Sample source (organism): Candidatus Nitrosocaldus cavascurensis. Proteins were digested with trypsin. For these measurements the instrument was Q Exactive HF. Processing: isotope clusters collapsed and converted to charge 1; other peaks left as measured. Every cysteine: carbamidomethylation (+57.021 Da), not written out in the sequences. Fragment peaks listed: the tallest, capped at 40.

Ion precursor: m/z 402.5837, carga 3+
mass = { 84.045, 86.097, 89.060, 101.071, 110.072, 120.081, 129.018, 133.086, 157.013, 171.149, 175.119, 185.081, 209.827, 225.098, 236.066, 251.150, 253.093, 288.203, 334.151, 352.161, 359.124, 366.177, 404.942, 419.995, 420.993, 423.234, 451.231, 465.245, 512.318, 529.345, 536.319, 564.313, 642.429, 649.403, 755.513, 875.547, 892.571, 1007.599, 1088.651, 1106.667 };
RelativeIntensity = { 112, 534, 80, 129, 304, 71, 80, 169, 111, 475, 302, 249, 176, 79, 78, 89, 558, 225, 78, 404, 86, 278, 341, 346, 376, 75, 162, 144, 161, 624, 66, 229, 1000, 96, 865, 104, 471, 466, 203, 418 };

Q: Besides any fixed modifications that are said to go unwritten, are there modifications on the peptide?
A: Nope.

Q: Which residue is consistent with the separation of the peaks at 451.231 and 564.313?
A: A difference of 113.082 is observed; it matches leucine or isoleucine (L/I), residue mass 113.084.

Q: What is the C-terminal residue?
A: Residue: arginine (R).

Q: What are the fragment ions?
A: 84.045 immonium Q-NH3 | 86.097 immonium L/I | 101.071 immonium Q | 110.072 immonium H | 171.149 a2 | 175.119 y1 | 225.098 internal DH-CO | 251.150 internal HL | 253.093 internal DH | 288.203 y2 | 352.161 internal VDH | 366.177 internal DHL | 423.234 a4 | 451.231 b4 | 465.245 internal VDHL | 512.318 y4-NH3 | 529.345 y4 | 536.319 a5 | 564.313 b5 | 642.429 y5 | 755.513 y6 | 875.547 y7-NH3 | 892.571 y7 | 1007.599 y8 | 1088.651 y9-H2O | 1106.667 y9

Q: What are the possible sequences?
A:
#1 VVDHLIQLLR (prob. 99%)

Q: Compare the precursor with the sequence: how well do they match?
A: By calculation the m/z is 402.5837, which means an error of +0.1 ppm.